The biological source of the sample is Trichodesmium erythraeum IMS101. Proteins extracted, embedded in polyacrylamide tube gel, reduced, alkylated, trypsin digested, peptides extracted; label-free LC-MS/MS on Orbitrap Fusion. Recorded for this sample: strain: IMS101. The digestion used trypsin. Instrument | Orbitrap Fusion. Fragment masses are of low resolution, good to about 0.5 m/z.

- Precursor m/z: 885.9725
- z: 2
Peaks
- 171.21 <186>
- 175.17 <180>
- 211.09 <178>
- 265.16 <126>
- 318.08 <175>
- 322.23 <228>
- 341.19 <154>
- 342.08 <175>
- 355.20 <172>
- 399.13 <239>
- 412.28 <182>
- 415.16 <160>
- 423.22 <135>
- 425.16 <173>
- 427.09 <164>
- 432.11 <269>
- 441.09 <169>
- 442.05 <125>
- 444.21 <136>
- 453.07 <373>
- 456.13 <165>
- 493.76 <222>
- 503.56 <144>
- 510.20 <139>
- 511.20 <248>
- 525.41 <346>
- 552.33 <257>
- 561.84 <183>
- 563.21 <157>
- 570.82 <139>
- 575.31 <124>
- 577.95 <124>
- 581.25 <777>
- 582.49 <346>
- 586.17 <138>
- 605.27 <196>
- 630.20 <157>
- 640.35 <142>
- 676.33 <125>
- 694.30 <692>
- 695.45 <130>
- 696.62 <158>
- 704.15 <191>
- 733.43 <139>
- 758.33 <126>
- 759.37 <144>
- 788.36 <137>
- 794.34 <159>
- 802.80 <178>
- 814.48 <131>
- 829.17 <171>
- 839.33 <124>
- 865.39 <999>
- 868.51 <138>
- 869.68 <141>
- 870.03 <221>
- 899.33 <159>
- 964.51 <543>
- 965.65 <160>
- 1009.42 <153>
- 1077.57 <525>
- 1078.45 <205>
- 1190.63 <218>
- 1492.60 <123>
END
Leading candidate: [-17.0265]-QGIGNQLLVALETEFR, confident
PTMs: cyclisation to pyroglutamate on the N-terminus; Elemental formula: C79H127N21O25; Calculated monoisotopic mass: 1769.9312 Da; Precursor error: -0.4 ppm; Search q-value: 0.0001; Protein: GCN5-related N-acetyltransferase (Tery_0901, Q117M2); Protein positions: 82-97; Precursor neutral mass: 1769.930 Da
Annotation: 175.17 is y1+, 322.23 is y2+, 552.33 is y4+, 794.34 is y6+, 865.39 is y7+, 964.51 is y8+, 1077.57 is y9+, 1190.63 is y10+, 453.07 is b5+, 581.25 is b6+, 694.30 is b7+, 265.16 is b3-NH3+, 563.21 is b6-H2O+, 676.33 is b7-H2O+, 425.16 is a5+, 695.45 is b7+ iso1, 965.65 is y8+ iso1, 1078.45 is y9+ iso1